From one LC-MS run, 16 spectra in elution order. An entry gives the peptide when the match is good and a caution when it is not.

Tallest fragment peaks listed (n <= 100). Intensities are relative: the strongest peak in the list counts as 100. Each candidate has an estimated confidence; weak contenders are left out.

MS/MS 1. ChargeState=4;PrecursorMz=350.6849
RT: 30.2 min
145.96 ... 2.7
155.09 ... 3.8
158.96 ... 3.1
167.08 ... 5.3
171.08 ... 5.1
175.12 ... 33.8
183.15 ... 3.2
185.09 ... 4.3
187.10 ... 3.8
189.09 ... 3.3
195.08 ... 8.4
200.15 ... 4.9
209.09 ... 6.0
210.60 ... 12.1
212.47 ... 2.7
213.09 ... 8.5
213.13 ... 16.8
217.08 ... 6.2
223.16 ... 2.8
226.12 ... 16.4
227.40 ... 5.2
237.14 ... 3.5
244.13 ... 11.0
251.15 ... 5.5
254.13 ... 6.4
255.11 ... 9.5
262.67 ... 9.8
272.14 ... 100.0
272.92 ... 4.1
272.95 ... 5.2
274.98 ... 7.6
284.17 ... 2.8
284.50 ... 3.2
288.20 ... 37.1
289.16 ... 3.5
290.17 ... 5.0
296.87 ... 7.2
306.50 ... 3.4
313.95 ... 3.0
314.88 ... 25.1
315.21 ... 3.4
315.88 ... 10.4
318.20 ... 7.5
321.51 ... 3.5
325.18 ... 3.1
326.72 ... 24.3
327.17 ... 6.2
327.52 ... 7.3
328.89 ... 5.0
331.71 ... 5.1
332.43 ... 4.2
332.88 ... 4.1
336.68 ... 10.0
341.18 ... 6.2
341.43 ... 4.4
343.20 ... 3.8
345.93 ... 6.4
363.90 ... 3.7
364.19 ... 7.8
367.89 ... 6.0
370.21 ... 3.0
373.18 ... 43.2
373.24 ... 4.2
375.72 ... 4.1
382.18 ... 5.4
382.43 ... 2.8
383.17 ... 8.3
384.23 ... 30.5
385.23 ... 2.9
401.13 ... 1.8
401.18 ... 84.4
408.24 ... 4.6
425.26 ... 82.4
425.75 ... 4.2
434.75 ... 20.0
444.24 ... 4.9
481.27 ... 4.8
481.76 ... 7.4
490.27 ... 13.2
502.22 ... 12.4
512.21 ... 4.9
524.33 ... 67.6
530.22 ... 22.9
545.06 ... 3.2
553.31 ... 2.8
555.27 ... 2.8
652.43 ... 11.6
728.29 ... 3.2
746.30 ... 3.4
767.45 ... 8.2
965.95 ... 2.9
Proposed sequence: RDEETDKVHIR isolated at M+2 [almost certain]
Elemental formula: C57H96N20O21 | Monoisotopic mass: 1396.7059 Da | Explained intensity: 70% | Source protein: GTPase Era (era, Q04KV9) | Residues the ladder does not order: R1-D2
Identified fragments:
y1 175.12
y2 288.20
y3 425.26
y3^2 213.13
y4 524.33
y4^2 262.67
y5 652.43
y5^2 326.72
y6 767.45
y6^2 384.23
y7^2 434.75
y7^3 290.17
b2 272.14
b3 401.18
b4 530.22
b6 746.30
y3-NH3 408.24
y5-NH3^2 318.20
y6-NH3^2 375.72
y7-H2O^2 425.75
y8-H2O^2 490.27
b2-H2O 254.13
b2-NH3 255.11
b3-H2O 383.17
b4-H2O 512.21
a3 373.18
a4 502.22
int. TD-CO 189.09
int. TD 217.08
int. HI-CO 223.16
int. VH 237.14
int. DK 244.13
int. HI 251.15
int. DKV 343.20
int. TDKV 444.24

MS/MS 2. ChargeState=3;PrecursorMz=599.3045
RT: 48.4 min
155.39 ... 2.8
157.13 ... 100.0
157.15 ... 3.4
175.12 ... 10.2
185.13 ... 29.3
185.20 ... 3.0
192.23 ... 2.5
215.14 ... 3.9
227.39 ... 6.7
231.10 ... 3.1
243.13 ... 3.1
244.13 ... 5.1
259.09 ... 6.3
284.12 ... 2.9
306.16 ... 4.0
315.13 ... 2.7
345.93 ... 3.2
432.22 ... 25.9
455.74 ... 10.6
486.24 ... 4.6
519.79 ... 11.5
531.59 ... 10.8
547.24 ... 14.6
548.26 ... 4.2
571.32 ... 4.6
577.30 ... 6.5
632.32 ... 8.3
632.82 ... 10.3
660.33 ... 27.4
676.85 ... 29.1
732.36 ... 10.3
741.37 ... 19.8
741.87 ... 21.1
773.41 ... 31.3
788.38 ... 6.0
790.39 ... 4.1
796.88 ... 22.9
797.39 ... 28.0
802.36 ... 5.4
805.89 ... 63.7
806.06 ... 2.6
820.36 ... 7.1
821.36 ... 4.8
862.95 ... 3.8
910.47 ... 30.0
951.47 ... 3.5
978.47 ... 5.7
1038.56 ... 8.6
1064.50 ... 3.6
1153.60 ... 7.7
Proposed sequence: AIEEAQDKHLIDQER isolated at M+1 [almost certain]
Elemental formula: C75H123N23O28 | Monoisotopic mass: 1793.8908 Da | Explained intensity: 85% | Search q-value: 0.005 | Source protein: ATP synthase epsilon chain (atpC, Q04N64) | Residues the ladder does not order: A1-I2, A5-Q6, Q13-E14
Identified fragments:
y1 175.12
y3 432.22
y4 547.24
y5 660.33
y6 773.41
y7 910.47
y7^2 455.74
y8 1038.56
y8^2 519.79
y9 1153.60
y9^2 577.30
y11^2 676.85
y12^2 741.37
y13^2 805.89
b2 185.13
y10-H2O^2 632.32
y10-NH3^2 632.82
y12-H2O^2 732.36
y13-H2O^2 796.88
y13-NH3^2 797.39
a2 157.13
int. IE-CO 215.14
int. EE-CO 231.10
int. IE 243.13
int. DK 244.13
int. EE 259.09
int. AQD 315.13
y12^2 isotope 741.87

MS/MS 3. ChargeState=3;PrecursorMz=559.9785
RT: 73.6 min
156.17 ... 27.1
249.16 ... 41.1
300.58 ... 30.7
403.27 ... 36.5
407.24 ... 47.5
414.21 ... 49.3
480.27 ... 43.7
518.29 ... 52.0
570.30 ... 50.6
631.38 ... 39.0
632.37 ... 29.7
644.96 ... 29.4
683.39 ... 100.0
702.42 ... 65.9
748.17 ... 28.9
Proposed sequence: YIHVGLYQAIDKQK isolated at M+2 [almost certain]
Elemental formula: C78H122N20O21 | Monoisotopic mass: 1674.9093 Da | Explained intensity: 72% | Source protein: Ribosome maturation factor RimP (rimP, Q04LW4) | Residues the ladder does not order: Y1-H3, V4-G5, Y7-Q8, K12-K14
Identified fragments:
y3 403.27
y4 518.29
y5 631.38
y6 702.42
b3 414.21
b5 570.30
b6 683.39
a2 249.16
int. IHVG 407.24

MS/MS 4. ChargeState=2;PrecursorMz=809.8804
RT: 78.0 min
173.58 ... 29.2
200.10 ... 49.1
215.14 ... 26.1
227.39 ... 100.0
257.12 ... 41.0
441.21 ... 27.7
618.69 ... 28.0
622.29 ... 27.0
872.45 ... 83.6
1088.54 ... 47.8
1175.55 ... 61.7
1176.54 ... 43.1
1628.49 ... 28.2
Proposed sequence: AQGWSDTPLTAEGER isolated at M+1 [highly likely]
Elemental formula: C68H104N20O26 | Monoisotopic mass: 1616.7431 Da | Explained intensity: 52% | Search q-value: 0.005 | Source protein: Phosphoglycerate mutase family protein (SPD_0222, A0A0H2ZPG4) | Residues the ladder does not order: A1-Q2, D6-T7, P8-R15
Identified fragments:
y8 872.45
y10 1088.54
y11 1175.55
b2 200.10
b3 257.12
int. LT 215.14

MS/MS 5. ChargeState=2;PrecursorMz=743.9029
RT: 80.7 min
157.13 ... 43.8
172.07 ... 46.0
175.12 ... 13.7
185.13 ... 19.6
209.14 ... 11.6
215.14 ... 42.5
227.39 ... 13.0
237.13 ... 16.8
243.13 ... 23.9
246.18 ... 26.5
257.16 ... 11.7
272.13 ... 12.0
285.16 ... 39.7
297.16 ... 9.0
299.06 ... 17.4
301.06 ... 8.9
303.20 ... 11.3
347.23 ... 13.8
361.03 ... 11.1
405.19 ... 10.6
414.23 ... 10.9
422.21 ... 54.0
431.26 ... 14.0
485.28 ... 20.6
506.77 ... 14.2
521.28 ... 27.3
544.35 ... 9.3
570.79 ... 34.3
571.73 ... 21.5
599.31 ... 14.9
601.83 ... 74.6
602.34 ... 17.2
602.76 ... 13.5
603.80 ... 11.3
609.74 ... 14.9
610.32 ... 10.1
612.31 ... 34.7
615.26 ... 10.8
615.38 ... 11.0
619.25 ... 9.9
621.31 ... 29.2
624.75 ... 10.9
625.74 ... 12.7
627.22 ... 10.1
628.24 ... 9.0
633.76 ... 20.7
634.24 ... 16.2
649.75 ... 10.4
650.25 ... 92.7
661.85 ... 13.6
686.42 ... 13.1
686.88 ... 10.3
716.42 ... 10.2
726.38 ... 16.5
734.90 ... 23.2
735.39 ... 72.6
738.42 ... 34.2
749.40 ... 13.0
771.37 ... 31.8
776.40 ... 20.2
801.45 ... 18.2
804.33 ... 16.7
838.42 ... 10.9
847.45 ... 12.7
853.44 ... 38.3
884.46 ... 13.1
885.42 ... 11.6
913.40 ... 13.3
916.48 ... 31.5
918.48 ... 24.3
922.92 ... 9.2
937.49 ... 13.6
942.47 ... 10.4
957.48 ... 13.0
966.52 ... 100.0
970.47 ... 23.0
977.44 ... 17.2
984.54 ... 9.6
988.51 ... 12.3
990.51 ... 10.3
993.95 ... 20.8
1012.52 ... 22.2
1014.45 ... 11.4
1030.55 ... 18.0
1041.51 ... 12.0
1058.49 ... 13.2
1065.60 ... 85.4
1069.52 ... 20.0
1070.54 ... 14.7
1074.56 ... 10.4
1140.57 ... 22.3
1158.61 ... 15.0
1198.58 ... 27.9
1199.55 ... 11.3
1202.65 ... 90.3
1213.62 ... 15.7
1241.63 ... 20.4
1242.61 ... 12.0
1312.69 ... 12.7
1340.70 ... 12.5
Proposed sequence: NGIHVIDLQQTVK with a sodium ion in place of a proton (+21.982 Da) (unlocalised) [highly likely]
Source protein: Small ribosomal subunit protein uS2 (rpsB, Q04HW3)
Identified fragments:
y2 246.18
y3 347.23
y6 716.42
y7 853.44
y8 966.52
y9 1065.60
y10 1202.65
y10^2 601.83
y12^2 686.88
b2 172.07
b3 285.16
b4 422.21
b5 521.28
b7 771.37
b8 884.46
b9 1012.52
b9^2 506.77
b10 1140.57
b10^2 570.79
b11 1241.63
b11^2 621.31
b12 1340.70
b4-NH3 405.19
b11-H2O^2 612.31
b12-H2O^2 661.85
a3 257.16
a11 1213.62
a12 1312.69
precursor-H2O^2 734.90
precursor-NH3^2 735.39
int. HV-CO 209.14
int. HV 237.13

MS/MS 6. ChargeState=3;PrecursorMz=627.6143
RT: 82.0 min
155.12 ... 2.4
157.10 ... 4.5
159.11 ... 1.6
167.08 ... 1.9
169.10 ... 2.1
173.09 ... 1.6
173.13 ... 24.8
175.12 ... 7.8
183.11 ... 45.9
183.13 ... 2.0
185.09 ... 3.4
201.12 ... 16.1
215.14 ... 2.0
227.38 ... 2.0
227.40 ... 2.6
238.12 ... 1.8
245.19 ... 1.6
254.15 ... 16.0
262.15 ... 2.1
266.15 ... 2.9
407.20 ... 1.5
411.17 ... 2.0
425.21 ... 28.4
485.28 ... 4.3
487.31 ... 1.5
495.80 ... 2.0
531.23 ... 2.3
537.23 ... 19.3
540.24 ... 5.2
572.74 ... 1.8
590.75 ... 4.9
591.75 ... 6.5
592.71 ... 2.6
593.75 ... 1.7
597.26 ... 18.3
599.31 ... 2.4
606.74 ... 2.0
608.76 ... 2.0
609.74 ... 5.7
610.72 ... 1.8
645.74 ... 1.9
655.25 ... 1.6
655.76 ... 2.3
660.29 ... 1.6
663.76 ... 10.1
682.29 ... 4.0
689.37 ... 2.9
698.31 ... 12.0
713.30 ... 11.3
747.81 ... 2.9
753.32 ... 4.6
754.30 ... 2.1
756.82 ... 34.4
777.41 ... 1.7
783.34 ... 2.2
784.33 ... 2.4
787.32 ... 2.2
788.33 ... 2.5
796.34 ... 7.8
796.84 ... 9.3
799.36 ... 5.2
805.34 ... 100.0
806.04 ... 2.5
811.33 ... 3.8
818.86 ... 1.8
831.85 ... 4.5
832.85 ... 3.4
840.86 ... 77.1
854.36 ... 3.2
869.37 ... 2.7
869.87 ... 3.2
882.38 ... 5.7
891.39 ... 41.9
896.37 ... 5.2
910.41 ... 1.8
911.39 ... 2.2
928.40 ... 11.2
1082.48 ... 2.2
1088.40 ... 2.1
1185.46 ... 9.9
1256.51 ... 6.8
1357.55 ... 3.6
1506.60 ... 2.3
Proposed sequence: VTAPSVNFDETTGDYSR with a sodium ion in place of a proton (+21.982 Da); the site is not settled [highly likely]
Source protein: Large ribosomal subunit protein bL32 (rpmF, Q04I37)
Identified fragments:
y1 175.12
y2 262.15
y3 425.21
y4 540.24
y5 597.26
y6 698.31
y7 799.36
y8 928.40
y10^2 606.74
y11^2 663.76
y12^2 713.30
y13^2 756.82
y14^2 805.34
y14^3 537.23
y15^2 840.86
y16^2 891.39
b2 201.12
b10 1082.48
y3-H2O 407.20
y8-NH3 911.39
y11-NH3^2 655.25
y13-H2O^2 747.81
y14-H2O^2 796.34
y14-NH3^2 796.84
y15-H2O^2 831.85
y16-H2O^2 882.38
b2-H2O 183.11
b3-H2O 254.15
a2 173.13
int. PS-CO 157.10
int. PS-H2O 167.08
int. AP 169.10
int. TA 173.09
int. PS 185.09
int. PSVNFD(na) 682.29
y11-NH3^2 isotope 655.76

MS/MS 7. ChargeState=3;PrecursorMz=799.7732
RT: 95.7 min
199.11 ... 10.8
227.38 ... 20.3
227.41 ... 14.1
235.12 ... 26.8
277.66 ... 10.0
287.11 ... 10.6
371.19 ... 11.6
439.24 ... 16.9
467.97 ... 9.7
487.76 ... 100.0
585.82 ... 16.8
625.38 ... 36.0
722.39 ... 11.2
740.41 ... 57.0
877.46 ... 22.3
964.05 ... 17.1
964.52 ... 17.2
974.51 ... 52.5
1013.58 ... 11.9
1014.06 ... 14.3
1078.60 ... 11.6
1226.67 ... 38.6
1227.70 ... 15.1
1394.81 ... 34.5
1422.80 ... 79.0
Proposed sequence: unidentified

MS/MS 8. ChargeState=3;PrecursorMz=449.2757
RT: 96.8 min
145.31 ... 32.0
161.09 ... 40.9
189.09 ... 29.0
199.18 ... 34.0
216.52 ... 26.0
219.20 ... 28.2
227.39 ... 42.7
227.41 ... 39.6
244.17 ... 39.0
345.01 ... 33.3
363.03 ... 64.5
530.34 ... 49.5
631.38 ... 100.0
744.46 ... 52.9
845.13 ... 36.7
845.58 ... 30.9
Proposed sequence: STLLSVITSAKPK isolated at M+1 [highly likely]
Elemental formula: C60H109N15O19 | Monoisotopic mass: 1343.8024 Da | Explained intensity: 39% | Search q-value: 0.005 | Source protein: GTPase Obg (obg, Q04KK7) | Residues the ladder does not order: S1-T2, L3-V6, T8-K11, P12-K13
Identified fragments:
y2 244.17
y6 631.38
y7 744.46
b2 189.09
a2 161.09

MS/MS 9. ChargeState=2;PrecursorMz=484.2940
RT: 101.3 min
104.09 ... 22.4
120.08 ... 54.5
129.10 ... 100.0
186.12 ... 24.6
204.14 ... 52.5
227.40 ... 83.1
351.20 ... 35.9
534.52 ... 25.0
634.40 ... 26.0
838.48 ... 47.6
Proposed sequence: KGFLGLFGK isolated at M+1 [almost certain]
Elemental formula: C48H75N11O10 | Monoisotopic mass: 965.5698 Da | Explained intensity: 72% | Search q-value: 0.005 | Source protein: RNA-binding protein KhpB (kphB, A0A0H2ZPS7) | Residues the ladder does not order: L4-L6, G8-K9
Identified fragments:
y2 204.14
y3 351.20
y6 634.40
y8 838.48
b2 186.12
y1-H2O 129.10
imm. F 120.08

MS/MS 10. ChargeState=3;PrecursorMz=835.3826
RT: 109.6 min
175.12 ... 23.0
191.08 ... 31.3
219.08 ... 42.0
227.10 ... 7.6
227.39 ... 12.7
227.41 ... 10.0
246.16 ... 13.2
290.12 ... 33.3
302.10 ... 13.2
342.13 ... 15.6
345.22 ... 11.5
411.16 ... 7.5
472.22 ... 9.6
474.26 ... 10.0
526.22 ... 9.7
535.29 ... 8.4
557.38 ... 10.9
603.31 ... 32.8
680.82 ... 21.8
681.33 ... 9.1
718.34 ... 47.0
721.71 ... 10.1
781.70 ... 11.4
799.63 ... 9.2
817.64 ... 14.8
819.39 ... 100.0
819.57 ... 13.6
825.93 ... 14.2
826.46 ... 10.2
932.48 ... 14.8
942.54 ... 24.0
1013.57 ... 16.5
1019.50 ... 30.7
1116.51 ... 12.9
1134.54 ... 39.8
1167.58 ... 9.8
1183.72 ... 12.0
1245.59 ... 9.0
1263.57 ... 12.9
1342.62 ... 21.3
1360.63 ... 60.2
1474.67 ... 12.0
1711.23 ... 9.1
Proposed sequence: SMAYSLTFQNPEDSLTDEEVAR isolated at M+1 [almost certain]
Elemental formula: C106H163N27O41S | Monoisotopic mass: 2502.1220 Da | Explained intensity: 70% | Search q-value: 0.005 | Source protein: Phenylalanine--tRNA ligase beta subunit (pheT, Q97S34) | Residues the ladder does not order: S1-M2, Y4-Q9
Identified fragments:
y1 175.12
y2 246.16
y3 345.22
y4 474.26
y5 603.31
y6 718.34
y7 819.39
y8 932.48
y9 1019.50
y10 1134.54
y11 1263.57
y12 1360.63
y12^2 680.82
y13 1474.67
b2 219.08
b3 290.12
y10-H2O 1116.51
y12-H2O 1342.62
a2 191.08
int. PE 227.10
int. PED 342.13

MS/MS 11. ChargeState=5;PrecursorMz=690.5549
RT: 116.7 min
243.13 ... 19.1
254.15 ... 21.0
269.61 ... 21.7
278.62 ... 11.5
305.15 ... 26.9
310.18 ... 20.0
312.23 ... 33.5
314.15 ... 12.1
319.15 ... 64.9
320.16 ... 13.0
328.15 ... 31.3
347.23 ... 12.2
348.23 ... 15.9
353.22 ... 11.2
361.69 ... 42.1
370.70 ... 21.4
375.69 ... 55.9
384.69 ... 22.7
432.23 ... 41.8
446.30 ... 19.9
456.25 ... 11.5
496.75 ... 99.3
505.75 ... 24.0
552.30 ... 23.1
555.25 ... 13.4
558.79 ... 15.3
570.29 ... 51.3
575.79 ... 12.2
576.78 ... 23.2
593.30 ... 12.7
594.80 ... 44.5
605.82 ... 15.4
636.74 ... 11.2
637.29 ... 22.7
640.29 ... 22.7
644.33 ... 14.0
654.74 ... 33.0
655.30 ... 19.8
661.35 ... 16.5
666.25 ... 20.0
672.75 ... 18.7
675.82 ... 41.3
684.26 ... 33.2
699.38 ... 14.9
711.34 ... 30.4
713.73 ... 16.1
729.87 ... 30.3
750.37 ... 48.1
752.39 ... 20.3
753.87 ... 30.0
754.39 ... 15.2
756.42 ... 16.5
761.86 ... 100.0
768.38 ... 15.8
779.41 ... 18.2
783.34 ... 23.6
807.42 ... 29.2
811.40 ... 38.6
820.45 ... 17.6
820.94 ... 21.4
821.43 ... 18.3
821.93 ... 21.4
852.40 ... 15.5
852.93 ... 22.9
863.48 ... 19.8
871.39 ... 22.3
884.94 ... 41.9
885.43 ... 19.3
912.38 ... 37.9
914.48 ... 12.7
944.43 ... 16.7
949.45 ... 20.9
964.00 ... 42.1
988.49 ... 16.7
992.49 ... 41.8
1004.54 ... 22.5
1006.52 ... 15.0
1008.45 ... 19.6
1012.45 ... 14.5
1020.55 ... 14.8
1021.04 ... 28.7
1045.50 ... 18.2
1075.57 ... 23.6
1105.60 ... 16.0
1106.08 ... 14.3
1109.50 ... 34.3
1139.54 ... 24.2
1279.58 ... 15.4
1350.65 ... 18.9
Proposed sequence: HEGDTGSVEVQVAVLTWEINHLNEHIKQHK isolated at M+1 [highly likely]
Elemental formula: C151H235N45O48 | Monoisotopic mass: 3446.7331 Da | Explained intensity: 14% | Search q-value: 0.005 | Source protein: Small ribosomal subunit protein uS15 (rpsO, Q04JE2) | Residues the ladder does not order: H1-S7, V10-V12, T16-W17, E18-I19, N20-K30
Identified fragments:
y11^2 699.38
y13^2 820.45
y15^2 964.00
y16^2 1020.55
y17^3 713.73
y18^2 1105.60
b7 684.26
b8 783.34
b9 912.38
b13^2 655.30
b7-H2O 666.25
b15-H2O^2 752.39
y13^2 isotope 820.94
y16^2 isotope 1021.04

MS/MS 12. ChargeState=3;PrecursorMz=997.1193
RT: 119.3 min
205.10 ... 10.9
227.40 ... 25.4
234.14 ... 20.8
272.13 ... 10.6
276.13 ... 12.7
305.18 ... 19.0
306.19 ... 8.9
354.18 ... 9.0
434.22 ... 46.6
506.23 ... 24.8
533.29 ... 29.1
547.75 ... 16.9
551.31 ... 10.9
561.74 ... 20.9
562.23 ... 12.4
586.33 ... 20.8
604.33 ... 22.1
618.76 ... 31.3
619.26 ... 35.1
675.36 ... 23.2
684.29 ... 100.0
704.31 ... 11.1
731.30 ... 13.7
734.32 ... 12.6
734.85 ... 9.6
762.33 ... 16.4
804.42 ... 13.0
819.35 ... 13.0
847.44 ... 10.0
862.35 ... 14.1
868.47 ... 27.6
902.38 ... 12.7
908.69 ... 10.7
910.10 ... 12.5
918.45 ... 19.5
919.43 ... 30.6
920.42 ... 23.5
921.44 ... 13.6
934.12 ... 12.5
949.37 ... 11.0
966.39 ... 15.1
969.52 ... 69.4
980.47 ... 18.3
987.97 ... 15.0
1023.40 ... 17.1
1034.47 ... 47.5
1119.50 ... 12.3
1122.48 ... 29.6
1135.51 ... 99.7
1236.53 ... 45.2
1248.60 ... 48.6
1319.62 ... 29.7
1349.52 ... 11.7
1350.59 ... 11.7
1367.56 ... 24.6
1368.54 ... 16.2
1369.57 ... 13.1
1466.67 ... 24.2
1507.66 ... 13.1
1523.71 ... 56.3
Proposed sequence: SPYASPTDM(ox)GVNMVGFAITDDEAAVEASK [more likely than not]
Identified fragments:
y2 234.14
y3 305.18
y4 434.22
y5 533.29
y6 604.33
y7 675.36
y8 804.42
y9 919.43
y10 1034.47
y11 1135.51
y12 1248.60
y13 1319.62
y15 1523.71
b5 506.23
b8 819.35
b9 966.39
b10 1023.40
b11 1122.48
b12 1236.53
b13 1367.56
b9-CH4SO 902.38
int. GF 205.10
int. GFA 276.13

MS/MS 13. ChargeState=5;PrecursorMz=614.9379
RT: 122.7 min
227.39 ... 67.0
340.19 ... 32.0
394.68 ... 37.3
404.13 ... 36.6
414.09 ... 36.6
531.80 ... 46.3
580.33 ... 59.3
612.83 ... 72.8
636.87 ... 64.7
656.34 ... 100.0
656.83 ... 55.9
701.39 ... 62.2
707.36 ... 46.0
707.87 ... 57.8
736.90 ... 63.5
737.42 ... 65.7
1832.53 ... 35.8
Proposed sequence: KPKPSPVQAEPLEAAITSSMTNFDILKR isolated at M+2 [highly likely]
Elemental formula: C136H226N36O42S | Monoisotopic mass: 3067.6376 Da | Explained intensity: 50% | Source protein: Cell cycle protein GpsB (gpsB, Q04M95) | Residues the ladder does not order: K1-E10, A15-T17, S19-R28
Identified fragments:
y10^2 612.83
y11^2 656.34
b10^2 531.80
b11^2 580.33
b12^2 636.87
b13^2 701.39
b14^2 736.90

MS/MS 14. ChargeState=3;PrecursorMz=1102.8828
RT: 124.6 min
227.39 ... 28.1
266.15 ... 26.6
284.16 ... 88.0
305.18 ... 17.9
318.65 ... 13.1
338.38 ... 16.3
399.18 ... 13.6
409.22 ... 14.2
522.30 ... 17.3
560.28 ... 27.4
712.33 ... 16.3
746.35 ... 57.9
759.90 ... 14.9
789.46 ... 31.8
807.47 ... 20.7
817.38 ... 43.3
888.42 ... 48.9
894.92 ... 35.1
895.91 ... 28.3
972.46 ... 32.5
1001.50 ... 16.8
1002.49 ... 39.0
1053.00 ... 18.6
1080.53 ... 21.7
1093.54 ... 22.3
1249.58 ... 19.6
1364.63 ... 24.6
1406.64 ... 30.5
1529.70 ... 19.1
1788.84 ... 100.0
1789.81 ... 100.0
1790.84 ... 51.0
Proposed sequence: SIHALATLPIEENEFLYDTFLAAGENNNAK isolated at M+1 [highly likely]
Elemental formula: C148H225N37O49 | Monoisotopic mass: 3304.6252 Da | Explained intensity: 30% | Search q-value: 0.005 | Source protein: Aspartokinase (SPD_0377, A0A0H2ZN74) | Residues the ladder does not order: S1-A4, A6-L8, P9-E14, F15-Y17, D18-F20, G24-E25, N26-K30
Identified fragments:
y5 560.28
y7 746.35
y8 817.38
y9 888.42
y10 1001.50
y13 1364.63
b4 409.22
b5 522.30
b8 807.47
b14^2 759.90
b8-H2O 789.46

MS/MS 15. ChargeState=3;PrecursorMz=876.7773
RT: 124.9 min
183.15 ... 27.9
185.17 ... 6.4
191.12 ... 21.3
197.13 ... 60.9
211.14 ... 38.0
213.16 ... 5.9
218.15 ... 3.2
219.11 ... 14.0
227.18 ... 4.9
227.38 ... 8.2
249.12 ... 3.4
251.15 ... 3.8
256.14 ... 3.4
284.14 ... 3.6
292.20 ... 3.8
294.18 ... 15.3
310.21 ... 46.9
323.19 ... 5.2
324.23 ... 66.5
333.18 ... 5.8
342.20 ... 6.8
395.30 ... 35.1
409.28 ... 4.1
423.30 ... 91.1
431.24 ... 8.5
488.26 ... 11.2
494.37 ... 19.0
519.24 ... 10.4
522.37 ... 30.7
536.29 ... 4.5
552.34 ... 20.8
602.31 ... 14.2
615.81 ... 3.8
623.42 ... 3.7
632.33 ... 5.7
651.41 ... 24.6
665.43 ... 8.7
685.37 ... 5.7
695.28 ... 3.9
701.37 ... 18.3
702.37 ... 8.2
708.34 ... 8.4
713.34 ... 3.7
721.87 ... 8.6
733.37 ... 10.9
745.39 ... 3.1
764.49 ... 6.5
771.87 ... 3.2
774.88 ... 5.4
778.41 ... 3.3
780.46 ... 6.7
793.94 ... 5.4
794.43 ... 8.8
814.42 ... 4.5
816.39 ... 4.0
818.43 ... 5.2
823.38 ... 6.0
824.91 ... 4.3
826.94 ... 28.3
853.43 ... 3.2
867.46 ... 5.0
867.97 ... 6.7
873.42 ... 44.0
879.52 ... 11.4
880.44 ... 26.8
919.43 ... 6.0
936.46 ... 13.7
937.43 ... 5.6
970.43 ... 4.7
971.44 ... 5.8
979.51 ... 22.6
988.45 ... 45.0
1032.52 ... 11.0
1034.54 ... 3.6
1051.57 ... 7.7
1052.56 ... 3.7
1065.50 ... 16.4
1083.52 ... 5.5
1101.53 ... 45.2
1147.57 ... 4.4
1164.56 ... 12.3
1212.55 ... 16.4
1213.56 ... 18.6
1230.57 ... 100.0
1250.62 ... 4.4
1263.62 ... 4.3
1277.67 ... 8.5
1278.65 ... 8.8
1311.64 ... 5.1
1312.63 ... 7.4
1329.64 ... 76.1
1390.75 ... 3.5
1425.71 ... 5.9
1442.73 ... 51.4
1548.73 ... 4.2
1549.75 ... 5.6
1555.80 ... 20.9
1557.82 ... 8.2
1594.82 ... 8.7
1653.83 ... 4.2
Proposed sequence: AFEASYLHLPTFGNVVFTIADDAK isolated at M+2 [more likely than not]; or AFEASYLHLPTFGN(deam)VVFTIADDAK isolated at M+1 [less likely]
The 1 Da shift has two readings: isotope or deamidation.
Source protein: Carbamoyl phosphate synthase large chain (carB, Q04K48)
Identified fragments (top candidate):
y2 218.15
y3 333.18
y5 519.24
y6 632.33
y7 733.37
y8 880.44
y9 979.51
y15 1594.82
b2 219.11
b8 919.43
b9 1032.52
b11^2 615.81
b14 1548.73
b14^2 774.88
b21^2 1147.57
a2 191.12

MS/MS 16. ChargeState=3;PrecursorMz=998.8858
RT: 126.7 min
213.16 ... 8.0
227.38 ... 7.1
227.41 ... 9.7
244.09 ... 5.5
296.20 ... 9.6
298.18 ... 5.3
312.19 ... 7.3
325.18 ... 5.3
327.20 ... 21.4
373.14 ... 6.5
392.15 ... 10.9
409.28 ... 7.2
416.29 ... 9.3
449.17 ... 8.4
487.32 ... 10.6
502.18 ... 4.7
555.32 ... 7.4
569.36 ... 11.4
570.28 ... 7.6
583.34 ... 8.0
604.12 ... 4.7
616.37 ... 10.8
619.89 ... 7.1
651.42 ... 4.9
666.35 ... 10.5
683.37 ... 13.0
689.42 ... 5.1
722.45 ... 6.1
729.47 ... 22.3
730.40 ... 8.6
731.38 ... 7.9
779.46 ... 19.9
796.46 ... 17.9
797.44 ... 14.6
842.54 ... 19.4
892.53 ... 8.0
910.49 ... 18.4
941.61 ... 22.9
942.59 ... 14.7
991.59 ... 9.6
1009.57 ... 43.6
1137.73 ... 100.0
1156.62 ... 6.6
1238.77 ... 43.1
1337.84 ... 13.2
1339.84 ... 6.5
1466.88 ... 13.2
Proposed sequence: IVNLDQLNVFEDGAEVTPVVLIEAGIVK [almost certain]
Elemental formula: C136H224N32O43 | Monoisotopic mass: 2993.6325 Da | Explained intensity: 72% | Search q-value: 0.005 | Source protein: Large ribosomal subunit protein uL15 (rplO, Q04ML7) | Peptide ends: one end was not made by the enzyme | Residues the ladder does not order: I1-V2, L4-D5, E11-A14, P18-V19, G25-K28
Identified fragments:
y4 416.29
y5 487.32
y6 616.37
y8 842.54
y9 941.61
y11 1137.73
y11^2 569.36
y12 1238.77
y12^2 619.89
y13 1337.84
y14 1466.88
b2 213.16
b3 327.20
b5 555.32
b6 683.37
b7 796.46
b8 910.49
b9 1009.57
b10 1156.62
b6-NH3 666.35
int. DQ 244.09
int. PVV 296.20
int. VTP 298.18
int. EDGA 373.14
int. FED 392.15
int. PVVL 409.28
int. FEDG 449.17

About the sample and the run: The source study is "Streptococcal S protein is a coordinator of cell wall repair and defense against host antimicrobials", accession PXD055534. Sample organism: Streptococcus pneumoniae D39. Peptides were produced with trypsin as the protease. Acquisition was done on Orbitrap Exploris 480.